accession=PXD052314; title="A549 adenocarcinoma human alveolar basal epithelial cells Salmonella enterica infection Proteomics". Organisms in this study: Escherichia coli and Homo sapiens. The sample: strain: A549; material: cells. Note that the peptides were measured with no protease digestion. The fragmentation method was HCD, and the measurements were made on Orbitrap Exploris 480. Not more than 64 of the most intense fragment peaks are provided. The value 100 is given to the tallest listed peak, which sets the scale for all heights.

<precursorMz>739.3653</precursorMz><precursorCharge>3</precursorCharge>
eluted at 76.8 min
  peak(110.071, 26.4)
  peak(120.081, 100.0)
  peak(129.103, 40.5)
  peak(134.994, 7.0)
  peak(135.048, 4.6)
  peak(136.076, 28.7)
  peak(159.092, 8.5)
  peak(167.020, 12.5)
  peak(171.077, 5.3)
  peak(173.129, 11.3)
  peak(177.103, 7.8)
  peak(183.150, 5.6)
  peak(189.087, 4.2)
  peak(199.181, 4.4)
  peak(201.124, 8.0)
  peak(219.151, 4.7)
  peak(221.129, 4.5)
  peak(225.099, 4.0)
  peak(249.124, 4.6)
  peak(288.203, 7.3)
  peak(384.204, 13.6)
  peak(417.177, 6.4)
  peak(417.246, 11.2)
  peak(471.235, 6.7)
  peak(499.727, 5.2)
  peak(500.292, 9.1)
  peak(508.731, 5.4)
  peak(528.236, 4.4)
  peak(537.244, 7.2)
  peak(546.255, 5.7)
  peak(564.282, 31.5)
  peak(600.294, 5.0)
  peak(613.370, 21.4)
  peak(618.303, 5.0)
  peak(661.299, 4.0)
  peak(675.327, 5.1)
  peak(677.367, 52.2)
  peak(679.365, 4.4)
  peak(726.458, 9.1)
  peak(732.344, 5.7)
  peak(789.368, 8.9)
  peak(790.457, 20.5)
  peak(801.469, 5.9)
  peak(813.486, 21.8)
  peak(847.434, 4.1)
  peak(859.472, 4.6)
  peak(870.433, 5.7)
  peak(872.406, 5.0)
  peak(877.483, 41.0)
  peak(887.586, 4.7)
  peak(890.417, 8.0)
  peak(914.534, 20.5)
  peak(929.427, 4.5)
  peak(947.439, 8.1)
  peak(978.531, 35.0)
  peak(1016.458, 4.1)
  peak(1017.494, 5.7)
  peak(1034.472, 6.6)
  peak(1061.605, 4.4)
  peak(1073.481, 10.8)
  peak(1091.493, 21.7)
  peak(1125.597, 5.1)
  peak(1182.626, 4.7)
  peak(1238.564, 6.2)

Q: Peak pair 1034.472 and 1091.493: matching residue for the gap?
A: The gap comes to 57.021. The residue that fits is glycine (G), residue mass 57.021.

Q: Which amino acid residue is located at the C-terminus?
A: L/I, leucine or isoleucine.

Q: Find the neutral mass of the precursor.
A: 2215.074 Da = 3 × (m/z − 1.00728).

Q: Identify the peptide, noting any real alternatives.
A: VFHSFGGGTGSGFTSLLM(ox)ERL
Est. probability: 99%

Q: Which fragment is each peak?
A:
120.081,F immonium
677.367,y5+
877.483,y7+
978.531,y8+
564.282,y4+
110.071,H immonium
813.486,y7-CH4SO+
1091.493,b12+
613.370,y5-CH4SO+
914.534,y8-CH4SO+
790.457,y6+
384.204,b3+
173.129,internal SL-CO
417.246,y3+
1073.481,b12-H2O+
789.368,b8+
947.439,b10+
890.417,b9+
201.124,internal SL
288.203,y2+
537.244,b12-H2O++
471.235,b4+
1034.472,b11+
1238.564,b13+
546.255,b12++
732.344,b7+
508.731,b11-H2O++
171.077,internal TS-H2O
675.327,b6+
1125.597,y9+
618.303,b5+
872.406,b9-H2O+
600.294,b5-H2O+
1182.626,y10+
219.151,a2+
859.472,y7-H2O+
249.124,internal FT
221.129,internal FT-CO
929.427,b10-H2O+
1061.605,y9-CH4SO+
189.087,internal TS
1016.458,b11-H2O+
225.099,internal HS
661.299,b14-H2O++

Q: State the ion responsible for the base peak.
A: That peak, m/z 120.081, is F immonium: the immonium ion of phenylalanine.

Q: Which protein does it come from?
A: Tubulin alpha-1A chain (TUBA1A, Q71U36, Homo sapiens), residues 137 to 157; the same sequence is also encoded elsewhere (other genes: 3).

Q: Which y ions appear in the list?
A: y2, y3, y4, y5, y6, y7, y8, y9 and y10.